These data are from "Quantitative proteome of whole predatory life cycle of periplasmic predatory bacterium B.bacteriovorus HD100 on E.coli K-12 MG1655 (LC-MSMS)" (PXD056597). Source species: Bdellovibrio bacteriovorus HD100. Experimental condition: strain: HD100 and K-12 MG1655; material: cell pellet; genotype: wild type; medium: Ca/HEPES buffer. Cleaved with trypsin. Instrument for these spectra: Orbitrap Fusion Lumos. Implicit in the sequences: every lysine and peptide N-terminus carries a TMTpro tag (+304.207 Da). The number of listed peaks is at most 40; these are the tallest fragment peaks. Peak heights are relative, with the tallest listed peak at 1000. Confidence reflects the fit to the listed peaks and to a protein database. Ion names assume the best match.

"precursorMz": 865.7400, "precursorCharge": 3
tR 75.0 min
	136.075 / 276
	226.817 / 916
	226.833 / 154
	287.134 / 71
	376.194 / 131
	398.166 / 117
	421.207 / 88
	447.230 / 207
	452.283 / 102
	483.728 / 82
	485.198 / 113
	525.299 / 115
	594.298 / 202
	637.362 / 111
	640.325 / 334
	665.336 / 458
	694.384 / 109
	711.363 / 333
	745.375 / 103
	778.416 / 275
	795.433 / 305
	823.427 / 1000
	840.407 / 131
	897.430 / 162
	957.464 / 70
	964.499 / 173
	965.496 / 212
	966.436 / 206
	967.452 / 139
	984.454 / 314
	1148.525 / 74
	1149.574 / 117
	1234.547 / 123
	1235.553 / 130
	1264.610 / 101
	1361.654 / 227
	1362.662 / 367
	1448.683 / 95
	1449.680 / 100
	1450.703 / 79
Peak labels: 376.194 is y3 +SNR | 447.230 is y4 +A | 594.298 is y5 +F | 665.336 is y6 +A | 778.416 is y7 +I | 964.499 is y8 +W | 1149.574 is y10 +GQ | 1264.610 is y11 +D | 1361.654 is y12 +P | 1448.683 is y13 +S | 525.299 is b2 +GY | 640.325 is b3 +D | 711.363 is b4 +A | 840.407 is b5 +E | 897.430 is b6 +G | 984.454 is b7 +S | 1234.547 is b9 +YS | 966.436 is b7-18 | 398.166 is int. PDGQ | 136.075 is Imm-Y | 1235.553 is b9 13C | 1362.662 is y12 13C | 1449.680 is y13 13C
First choice: GYDAEGSYSPDGQWIAFASNR (99%)
Modifications: only the fixed ones | Formula: C109[13C]7H164N28[15N]2O38 | Monoisotopic mass: 2594.1998 Da | Mass error: -0.6 ppm | Intensity explained: 56% | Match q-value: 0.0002 | Organism: Bdellovibrio bacteriovorus | Observed mass: 2594.198 Da | Residues whose order the peaks leave open: G1-Y2, G12-Q13, S19-R21